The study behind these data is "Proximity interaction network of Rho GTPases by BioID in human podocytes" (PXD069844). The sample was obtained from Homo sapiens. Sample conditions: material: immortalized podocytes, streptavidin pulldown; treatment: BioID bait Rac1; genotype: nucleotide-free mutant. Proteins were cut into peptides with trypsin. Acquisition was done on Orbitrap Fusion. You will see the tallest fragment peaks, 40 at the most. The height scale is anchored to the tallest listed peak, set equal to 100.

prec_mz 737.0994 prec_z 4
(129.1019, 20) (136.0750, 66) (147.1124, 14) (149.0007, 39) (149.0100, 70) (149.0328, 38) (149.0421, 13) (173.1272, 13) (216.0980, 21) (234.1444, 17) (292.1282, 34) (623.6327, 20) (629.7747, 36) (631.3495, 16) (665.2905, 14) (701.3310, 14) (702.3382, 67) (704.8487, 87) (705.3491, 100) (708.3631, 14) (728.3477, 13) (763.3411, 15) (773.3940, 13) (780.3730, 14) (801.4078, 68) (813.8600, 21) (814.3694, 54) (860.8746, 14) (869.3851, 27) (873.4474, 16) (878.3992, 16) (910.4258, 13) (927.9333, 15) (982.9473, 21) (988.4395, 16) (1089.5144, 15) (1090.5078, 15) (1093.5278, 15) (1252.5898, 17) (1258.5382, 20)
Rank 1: K[Carboxymethyl]QATTNVYQVQTGSEYTDTSNHSSLK
Confidence in the match: 0.30
Other possibilities: something else (0.70)
Matched peaks: 801.4078 [b7] | 702.3382 [b6] | 136.0750 [imm Y] | 869.3851 [y16-NH3++] | 813.8600 [y15++] | 982.9473 [y18-NH3++] | 129.1019 [y1-H2O] | 1252.5898 [y11] | 873.4474 [y8] | 763.3411 [y14++] | 1089.5144 [y10] | 147.1124 [y1]